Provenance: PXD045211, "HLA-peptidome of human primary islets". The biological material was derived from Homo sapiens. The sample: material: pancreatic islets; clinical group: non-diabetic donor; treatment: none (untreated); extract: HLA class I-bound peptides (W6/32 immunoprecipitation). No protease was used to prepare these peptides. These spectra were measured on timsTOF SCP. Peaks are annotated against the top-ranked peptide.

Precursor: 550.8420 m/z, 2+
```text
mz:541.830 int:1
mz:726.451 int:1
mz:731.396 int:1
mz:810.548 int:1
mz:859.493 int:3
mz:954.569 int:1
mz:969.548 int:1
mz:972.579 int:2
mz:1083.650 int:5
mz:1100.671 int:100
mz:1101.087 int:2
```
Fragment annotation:
- precursor-H2O++, 541.830
- b7, 726.451
- y7, 731.396
- y8, 859.493
- b9, 954.569
- y9, 972.579
- precursor, 1100.671
Shortlist:
  KLKEGGLIDK 90%
Mods: none; Formula: C49H89N13O15; Bonds covered: 5 of 9; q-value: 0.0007